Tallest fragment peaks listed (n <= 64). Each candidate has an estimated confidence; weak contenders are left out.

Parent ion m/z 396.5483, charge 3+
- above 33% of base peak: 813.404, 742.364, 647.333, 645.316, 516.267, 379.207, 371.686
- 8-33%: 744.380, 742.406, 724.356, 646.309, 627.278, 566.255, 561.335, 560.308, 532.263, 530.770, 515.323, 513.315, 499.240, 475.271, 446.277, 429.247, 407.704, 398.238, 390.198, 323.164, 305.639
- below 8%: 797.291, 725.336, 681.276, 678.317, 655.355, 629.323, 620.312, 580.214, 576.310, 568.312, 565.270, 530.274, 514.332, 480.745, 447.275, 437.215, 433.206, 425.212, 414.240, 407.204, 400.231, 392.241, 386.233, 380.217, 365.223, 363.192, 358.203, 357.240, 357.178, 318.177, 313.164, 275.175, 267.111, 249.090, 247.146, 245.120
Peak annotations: 247.146: int(VF) | 267.111: int(EH) | 323.164: y5 2+ | 371.686: y6 2+ | 379.207: y3 | 407.204: y7 2+ | 425.212: b8-NH3 2+ | 429.247: b4-NH3 | 446.277: b4 | 480.745: y8 2+ | 499.240: y4-NH3 | 516.267: y4 | 530.274: y9 2+ | 645.316: y5 | 655.355: b6-NH3 | 724.356: y6-H2O | 725.336: y6-NH3 | 742.364: y6 | 813.404: y7
Candidate sequences:
- KVFAPEHGFR - 99%
Modifications: none
Mass error: -1.4 ppm
Backbone bonds with an ion: 7 of 9
Stretches of unproven order: G8-R10

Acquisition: Organism(s): Phocaeicola dorei CL02T00C15. Sample details: strain: CL02T00C15; medium: SAB+ broth. Digestion: trypsin. What were the spectra measured on? timsTOF Pro.